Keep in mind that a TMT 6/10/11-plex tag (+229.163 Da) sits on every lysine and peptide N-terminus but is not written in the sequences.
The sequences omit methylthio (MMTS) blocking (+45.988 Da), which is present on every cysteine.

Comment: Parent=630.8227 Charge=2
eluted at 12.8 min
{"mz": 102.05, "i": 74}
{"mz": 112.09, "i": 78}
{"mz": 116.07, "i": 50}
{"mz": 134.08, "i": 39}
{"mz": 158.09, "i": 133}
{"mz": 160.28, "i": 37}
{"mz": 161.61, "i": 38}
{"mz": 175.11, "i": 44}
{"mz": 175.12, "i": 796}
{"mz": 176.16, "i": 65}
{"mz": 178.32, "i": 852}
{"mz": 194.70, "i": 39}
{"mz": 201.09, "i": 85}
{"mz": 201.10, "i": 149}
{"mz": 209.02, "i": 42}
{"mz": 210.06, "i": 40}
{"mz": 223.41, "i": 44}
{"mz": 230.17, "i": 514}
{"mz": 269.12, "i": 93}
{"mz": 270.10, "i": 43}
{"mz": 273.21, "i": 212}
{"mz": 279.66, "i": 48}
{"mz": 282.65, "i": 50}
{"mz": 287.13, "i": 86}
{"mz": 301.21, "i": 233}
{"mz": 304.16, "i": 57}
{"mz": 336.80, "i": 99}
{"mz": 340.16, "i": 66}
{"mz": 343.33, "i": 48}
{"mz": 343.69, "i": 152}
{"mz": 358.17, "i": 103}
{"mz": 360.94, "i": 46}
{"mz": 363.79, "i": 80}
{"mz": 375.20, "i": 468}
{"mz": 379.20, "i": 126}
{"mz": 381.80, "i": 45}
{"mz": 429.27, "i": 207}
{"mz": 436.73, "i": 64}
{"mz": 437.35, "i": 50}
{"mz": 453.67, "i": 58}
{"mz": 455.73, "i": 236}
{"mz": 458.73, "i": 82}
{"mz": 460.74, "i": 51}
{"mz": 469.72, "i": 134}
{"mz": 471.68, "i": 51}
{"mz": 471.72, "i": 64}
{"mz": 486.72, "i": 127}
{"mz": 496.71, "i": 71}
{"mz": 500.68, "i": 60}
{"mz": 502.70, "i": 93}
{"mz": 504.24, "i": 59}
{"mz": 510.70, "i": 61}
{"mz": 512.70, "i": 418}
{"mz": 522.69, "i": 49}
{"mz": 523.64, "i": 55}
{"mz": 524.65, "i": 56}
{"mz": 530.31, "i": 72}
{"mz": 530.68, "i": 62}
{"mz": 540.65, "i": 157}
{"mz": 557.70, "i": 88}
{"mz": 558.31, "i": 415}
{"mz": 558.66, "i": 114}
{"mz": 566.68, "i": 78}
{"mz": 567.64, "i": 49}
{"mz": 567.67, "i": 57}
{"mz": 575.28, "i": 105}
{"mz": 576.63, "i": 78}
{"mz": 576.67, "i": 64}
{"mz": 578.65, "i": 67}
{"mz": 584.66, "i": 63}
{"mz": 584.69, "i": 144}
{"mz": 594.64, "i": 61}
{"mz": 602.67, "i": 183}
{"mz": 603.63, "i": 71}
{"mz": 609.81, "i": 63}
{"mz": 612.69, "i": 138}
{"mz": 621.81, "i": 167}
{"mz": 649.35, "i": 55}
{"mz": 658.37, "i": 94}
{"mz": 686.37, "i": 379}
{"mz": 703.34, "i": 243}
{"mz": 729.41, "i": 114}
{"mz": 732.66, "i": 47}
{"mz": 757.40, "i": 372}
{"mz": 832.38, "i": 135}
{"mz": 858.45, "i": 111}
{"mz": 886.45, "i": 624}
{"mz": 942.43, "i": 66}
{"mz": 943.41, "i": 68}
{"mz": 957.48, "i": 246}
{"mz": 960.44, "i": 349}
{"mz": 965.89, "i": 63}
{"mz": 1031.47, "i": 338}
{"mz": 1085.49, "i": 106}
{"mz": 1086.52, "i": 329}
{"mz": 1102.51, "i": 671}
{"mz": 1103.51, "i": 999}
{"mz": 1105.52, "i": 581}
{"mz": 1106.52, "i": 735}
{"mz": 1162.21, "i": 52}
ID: AQQ(deam)QAEAER
ID confidence: secure
Next best: nothing close
Mods: deamidation on Q3
Molecular formula: C48[13C]4H86N15[15N]O20
Monoisotopic mass: 1259.6309 Da
Mass error: -0.0 ppm
Matched intensity: 42%
Backbone bonds with an ion: 8 of 8
From protein: Plectin (Plec, Q9QXS1)
Organism: Mus musculus
Precursor neutral mass: 1259.631 Da
Stretches of unproven order: none
Matched peaks: y1 175.12, y2 304.16, y3 375.20, y4 504.24, y5 575.28, y6 703.34, y7 832.38, y8 960.44, b1 301.21, b2 429.27, b3 558.31, b4 686.37, b5 757.40, b6 886.45, b7 957.48, b8 1086.52, y1-NH3 158.09, y2-NH3 287.13, y3-NH3 358.17, y8-H2O 942.43, y8-NH3 943.41, a1 273.21, a3 530.31, a4 658.37, a5 729.41, a6 858.45, p-H2O++ 621.81, imm. E 102.05, imm. R-NH3 112.09, cleaved tag 230.17

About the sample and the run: The sample comes from Mus musculus. Sample details: strain: C57BL/6J; material: quadriceps muscle; extract: TiO2 phosphopeptide enrichment (acetyl-lysine flow-through); sex: female; mixed groups: young, aged, aged + Corylin, pooled reference. Digested with trypsin. Data acquired on Orbitrap Fusion Lumos.